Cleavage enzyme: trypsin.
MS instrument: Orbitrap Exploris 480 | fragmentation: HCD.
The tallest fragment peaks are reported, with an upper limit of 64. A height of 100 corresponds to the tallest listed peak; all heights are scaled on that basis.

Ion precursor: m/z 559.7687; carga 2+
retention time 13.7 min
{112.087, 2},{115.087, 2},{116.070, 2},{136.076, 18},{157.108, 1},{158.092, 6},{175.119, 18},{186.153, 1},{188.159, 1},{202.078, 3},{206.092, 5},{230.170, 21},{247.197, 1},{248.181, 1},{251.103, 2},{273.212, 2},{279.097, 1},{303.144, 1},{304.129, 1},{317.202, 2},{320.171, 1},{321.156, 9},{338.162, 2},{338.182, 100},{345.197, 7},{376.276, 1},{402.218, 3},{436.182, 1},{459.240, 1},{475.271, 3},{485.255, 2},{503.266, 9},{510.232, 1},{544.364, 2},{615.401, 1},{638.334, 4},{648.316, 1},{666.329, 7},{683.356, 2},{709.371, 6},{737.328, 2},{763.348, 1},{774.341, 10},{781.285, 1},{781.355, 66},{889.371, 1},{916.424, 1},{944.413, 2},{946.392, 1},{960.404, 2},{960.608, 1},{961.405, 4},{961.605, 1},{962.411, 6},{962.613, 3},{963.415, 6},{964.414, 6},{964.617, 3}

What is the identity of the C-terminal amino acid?
R (arginine).

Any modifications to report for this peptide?
Yes, report a TMT 6/10/11-plex tag on the N-terminus.

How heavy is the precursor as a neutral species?
From (m/z − 1.00728) × 2 we get 1117.523 Da.

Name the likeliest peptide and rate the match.
1. (tmt)-DGTYDYR [confident]

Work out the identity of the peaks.
112.087 [immonium R-NH3], 136.076 [immonium Y], 157.108 [y1-H2O], 158.092 [y1-NH3], 175.119 [y1], 230.170 [intact tag], 251.103 [int YD-CO], 279.097 [int YD], 317.202 [a1], 320.171 [y2-H2O], 321.156 [y2-NH3], 338.182 [y2], 345.197 [b1], 402.218 [b2], 436.182 [y3-NH3], 475.271 [a3], 485.255 [b3-H2O], 503.266 [b3], 638.334 [a4], 648.316 [b4-H2O], 666.329 [b4], 763.348 [b5-H2O], 774.341 [y6], 781.355 [b5], 916.424 [a6], 944.413 [b6]

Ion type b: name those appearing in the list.
b1, b2, b3, b4, b5 and b6.

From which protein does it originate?
Enolase (eno, A0AAD0YXQ1, Chryseobacterium indologenes), residues 250 to 256.

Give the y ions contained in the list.
y1, y2 and y6.

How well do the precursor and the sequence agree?
Calculation gives m/z 559.7694, hence an error of -1.3 ppm.